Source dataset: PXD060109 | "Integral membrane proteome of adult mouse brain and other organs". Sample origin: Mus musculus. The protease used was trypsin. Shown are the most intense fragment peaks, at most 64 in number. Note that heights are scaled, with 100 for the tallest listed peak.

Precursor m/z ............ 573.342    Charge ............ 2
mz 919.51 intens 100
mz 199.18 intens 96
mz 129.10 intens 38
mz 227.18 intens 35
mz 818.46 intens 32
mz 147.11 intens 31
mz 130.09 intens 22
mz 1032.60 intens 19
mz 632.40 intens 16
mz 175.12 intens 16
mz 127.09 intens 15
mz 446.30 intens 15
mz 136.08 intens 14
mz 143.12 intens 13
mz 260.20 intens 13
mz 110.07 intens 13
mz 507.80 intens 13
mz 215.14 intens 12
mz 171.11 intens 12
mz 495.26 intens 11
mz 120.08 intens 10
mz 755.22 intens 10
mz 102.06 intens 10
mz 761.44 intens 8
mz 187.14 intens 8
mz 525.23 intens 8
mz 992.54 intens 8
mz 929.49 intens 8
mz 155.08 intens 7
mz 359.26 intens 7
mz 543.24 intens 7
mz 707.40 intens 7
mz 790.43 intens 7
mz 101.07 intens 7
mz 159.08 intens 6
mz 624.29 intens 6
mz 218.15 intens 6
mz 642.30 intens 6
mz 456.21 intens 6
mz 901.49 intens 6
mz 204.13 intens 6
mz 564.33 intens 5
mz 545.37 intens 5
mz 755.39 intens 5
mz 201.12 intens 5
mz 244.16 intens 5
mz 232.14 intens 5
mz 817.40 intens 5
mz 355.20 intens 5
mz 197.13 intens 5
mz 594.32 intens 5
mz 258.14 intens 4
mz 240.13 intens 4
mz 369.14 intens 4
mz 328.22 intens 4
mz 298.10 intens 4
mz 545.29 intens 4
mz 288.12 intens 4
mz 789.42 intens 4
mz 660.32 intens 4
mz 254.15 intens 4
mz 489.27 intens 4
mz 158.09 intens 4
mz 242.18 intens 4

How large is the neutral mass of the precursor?
1144.669 Da, the result of (m/z minus 1.00728) times 2.

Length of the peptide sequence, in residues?
11 amino acid residues.

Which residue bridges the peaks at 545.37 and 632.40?
The separation is 87.03, consistent with serine (S) at residue mass 87.03.

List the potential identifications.
ILTGESVSVIK, probability 0.99

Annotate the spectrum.
102.06 imm. E
129.10 y1-H2O
130.09 y1-NH3
147.11 y1
159.08 int. TG
187.14 int. LT-CO
197.13 int. LT-H2O
199.18 a2
215.14 int. LT
227.18 b2
242.18 y2-H2O
260.20 y2
288.12 int. TGE
328.22 b3
359.26 y3
446.30 y4
507.80 y10-H2O^2
545.37 y5
564.33 p-H2O^2
632.40 y6
761.44 y7
818.46 y8
901.49 y9-H2O
919.51 y9
1032.60 y10

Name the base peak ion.
m/z 919.51 is due to y9, that is, the last 9 residues (TGESVSVIK), charge 1+.

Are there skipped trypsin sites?
Zero missed sites.

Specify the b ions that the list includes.
b2 and b3.

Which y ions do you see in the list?
y1, y2, y3, y4, y5, y6, y7, y8, y9 and y10.